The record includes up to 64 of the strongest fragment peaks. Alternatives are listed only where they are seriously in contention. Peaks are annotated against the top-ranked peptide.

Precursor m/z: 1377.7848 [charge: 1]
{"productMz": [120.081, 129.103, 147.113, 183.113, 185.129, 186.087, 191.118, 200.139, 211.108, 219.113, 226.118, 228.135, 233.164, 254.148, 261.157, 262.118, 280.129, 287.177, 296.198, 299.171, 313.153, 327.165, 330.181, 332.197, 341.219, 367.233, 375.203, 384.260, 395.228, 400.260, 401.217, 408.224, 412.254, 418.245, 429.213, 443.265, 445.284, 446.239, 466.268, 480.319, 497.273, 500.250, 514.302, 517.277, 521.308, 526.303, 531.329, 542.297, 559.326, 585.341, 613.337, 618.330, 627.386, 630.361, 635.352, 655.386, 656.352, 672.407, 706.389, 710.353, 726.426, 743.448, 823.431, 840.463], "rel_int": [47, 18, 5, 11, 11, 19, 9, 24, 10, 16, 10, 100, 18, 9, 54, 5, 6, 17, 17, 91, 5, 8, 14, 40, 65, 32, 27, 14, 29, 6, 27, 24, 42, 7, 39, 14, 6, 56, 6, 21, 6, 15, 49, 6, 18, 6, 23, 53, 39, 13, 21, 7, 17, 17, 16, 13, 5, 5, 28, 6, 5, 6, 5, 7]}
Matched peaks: {"147.113": "y1 +K", "261.157": "y2 +N", "408.224": "y3 +F", "521.308": "y4 +L", "635.352": "y5 +N", "706.389": "y6 +A", "228.135": "b2 +LN", "341.219": "b3 +L", "412.254": "b4 +A", "559.326": "b5 +F", "672.407": "b6 +I", "743.448": "b7 +A", "129.103": "y1-H2O", "655.386": "b6-NH3", "726.426": "b7-NH3", "840.463": "b8-NH3", "200.139": "a2", "384.260": "a4", "531.329": "a5", "299.171": "int NLA", "332.197": "int LAF", "375.203": "int NLF", "445.284": "int LAFI", "446.239": "int NLAF", "120.081": "immonium F"}
Best match: LNLAFIANLFNK
Conf.: 0.98
Competing matches: none
Mods: none
Elemental formula: C66H104N16O16
Calculated monoisotopic mass: 1376.7816 Da
Error: -3.0 ppm
Matched intensity: 57%
Protein's organism: Mus musculus

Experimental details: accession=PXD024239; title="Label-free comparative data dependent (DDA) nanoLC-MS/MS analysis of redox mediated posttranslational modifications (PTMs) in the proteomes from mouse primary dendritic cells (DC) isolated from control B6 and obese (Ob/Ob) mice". The biological source of the sample is Mus musculus. Proteolysis was carried out with trypsin. Run on Q Exactive HF.